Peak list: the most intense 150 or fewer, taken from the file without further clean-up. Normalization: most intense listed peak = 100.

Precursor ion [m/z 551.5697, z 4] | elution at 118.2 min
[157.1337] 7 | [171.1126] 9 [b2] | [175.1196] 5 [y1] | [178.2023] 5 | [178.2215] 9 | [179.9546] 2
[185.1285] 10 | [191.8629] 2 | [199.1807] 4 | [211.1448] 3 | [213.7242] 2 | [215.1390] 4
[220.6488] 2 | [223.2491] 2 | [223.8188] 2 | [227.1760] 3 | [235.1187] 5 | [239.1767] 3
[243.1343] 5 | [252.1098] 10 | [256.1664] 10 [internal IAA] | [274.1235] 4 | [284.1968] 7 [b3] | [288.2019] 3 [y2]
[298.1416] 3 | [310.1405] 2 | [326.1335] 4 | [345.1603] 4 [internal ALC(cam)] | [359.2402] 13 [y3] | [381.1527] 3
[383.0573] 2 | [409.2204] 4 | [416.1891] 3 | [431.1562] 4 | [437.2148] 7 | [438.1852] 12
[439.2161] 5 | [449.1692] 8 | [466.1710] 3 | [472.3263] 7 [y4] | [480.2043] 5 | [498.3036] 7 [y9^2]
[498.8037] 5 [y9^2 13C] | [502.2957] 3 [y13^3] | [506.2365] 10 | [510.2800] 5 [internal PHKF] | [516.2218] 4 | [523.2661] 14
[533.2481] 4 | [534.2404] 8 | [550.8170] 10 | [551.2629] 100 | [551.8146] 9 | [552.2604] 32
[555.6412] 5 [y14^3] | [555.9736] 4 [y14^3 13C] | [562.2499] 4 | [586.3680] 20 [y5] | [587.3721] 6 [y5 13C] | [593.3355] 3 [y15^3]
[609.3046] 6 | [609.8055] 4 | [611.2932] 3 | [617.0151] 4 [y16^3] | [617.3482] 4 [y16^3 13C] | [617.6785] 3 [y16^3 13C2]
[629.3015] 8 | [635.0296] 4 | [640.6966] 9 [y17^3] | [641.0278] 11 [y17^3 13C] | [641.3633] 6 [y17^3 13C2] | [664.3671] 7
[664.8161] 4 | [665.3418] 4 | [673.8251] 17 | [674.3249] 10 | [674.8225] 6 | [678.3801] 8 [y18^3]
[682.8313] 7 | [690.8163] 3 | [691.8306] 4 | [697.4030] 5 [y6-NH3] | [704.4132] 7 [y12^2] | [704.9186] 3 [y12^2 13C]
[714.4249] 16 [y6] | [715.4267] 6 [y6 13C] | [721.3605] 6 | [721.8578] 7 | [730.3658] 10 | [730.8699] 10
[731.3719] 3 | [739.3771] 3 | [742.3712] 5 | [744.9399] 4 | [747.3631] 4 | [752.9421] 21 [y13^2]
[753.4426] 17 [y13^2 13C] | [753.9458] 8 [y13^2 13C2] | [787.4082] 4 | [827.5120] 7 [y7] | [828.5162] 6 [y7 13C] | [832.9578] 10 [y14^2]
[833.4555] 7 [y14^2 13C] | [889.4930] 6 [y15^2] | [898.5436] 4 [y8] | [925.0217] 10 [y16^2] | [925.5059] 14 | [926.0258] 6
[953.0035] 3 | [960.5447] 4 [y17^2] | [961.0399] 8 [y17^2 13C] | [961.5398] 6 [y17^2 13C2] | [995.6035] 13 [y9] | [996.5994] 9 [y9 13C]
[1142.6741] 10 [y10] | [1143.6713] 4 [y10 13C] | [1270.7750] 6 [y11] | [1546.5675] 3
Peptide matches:
1. GLIAALC(cam)PHKFPALQNLALR | confident, 99%
Chemical formula: C101H167N29O24S | Precursor error: +1.7 ppm | Residues whose order the peaks leave open: G1-L2

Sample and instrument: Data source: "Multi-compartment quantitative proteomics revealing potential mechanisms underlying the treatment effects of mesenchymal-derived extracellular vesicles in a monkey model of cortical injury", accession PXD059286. The biological material was derived from Macaca mulatta. High Select depletion of abundant plasma proteins, detergent-cocktail extraction, precipitation and on-pellet trypsin digestion (SEPOD); nano-LC on 65 cm CSH C18 column, 180 min gradient, Orbitrap Fusion Lumos DDA, 240k MS1, HCD MS2 in Orbitrap. Recorded for this sample: material: depleted plasma; health: cortical injury of primary motor cortex; time: 14 days after injury (before second infusion). enzyme=trypsin. Acquisition: HCD on Orbitrap Fusion Lumos.